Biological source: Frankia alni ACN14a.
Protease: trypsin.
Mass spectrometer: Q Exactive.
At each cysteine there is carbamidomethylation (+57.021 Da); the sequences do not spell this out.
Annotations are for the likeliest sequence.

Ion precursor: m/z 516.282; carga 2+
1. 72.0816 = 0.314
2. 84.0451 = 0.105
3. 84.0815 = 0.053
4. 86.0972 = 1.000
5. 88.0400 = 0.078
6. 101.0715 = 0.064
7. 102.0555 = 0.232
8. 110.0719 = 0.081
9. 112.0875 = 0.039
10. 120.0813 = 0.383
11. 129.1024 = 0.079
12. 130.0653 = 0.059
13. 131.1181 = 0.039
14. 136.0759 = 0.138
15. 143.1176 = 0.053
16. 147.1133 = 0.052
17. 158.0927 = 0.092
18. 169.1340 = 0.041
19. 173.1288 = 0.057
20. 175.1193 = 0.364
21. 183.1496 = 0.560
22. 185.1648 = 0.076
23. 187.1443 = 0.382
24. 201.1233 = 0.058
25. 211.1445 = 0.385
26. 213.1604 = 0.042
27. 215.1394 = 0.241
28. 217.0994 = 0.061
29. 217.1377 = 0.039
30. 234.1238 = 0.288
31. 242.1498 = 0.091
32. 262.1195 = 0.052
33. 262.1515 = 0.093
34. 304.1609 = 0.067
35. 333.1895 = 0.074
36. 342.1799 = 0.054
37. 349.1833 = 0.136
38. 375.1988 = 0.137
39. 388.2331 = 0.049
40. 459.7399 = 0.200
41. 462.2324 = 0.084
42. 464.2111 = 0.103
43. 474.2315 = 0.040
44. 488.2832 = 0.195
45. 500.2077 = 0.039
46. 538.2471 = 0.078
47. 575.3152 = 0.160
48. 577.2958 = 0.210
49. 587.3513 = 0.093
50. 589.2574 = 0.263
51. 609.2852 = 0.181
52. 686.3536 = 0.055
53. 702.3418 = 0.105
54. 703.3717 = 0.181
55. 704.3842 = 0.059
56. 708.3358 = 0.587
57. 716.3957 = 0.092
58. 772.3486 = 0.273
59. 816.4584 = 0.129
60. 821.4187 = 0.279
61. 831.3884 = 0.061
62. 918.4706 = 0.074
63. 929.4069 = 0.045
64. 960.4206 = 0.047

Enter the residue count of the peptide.
The peptide has 9 residues.

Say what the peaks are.
y(1) = 175.1193; y(2) = 262.1515; y(3) = 349.1833; y(4) = 464.2111; y(5) = 577.2958; y(6) = 708.3358; y(7) = 821.4187; y(8) = 918.4706; y(8)++ = 459.7399; b(2) = 211.1445; y(1)-NH3 = 158.0927; a(2) = 183.1496; immonium L/I = 86.0972; immonium D = 88.0400; immonium R-NH3 = 112.0875

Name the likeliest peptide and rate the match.
LPIMIDSSR
Certainty: firm
Close rivals: none
Likely also present: TLIQLAESR [z=2] - b(2) = 215.1394; y(4) = 462.2324; y(5) = 575.3152; y(6) = 703.3717; y(7) = 816.4584